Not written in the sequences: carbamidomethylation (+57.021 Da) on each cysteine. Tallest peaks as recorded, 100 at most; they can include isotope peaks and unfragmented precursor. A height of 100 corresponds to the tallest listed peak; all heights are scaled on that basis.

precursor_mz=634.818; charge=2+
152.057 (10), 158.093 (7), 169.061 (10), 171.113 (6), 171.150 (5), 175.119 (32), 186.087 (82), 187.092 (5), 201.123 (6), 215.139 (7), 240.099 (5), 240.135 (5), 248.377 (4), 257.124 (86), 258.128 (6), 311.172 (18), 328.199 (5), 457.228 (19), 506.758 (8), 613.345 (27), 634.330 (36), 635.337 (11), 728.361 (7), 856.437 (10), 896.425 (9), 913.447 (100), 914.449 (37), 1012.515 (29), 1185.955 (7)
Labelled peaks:
* 175.119 = y1 +R
* 613.345 = y5
* 728.361 = y6 +D
* 913.447 = y8 +GQ
* 457.228 = y8++
* 1012.515 = y9 +V
* 506.758 = y9++
* 186.087 = b2 +AN
* 257.124 = b3 +A
* 896.425 = y8-NH3
* 169.061 = b2-NH3
* 240.099 = b3-NH3
* 158.093 = a2
* 171.113 = internal AV
* 201.123 = internal SL
* 187.092 = b2 M+1
* 258.128 = b3 M+1
* 914.449 = y8 M+1
Candidate sequences:
1. ANAVGQDTSLHR (high)
Molecular formula: C51H85N19O19; Calculated monoisotopic mass: 1267.6269 Da; Share of listed intensity explained: 80%; Bond coverage: 6 of 11; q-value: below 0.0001; From protein: Copper-translocating P-type ATPase (SPO3520, Q5LMP3); Protein's organism: Ruegeria pomeroyi; Neutral mass: 1267.621 Da

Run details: The study covers Alteromonas macleodii and Ruegeria pomeroyi DSS-3. Enzyme used for proteolysis: trypsin. Note that the instrument was Orbitrap Fusion.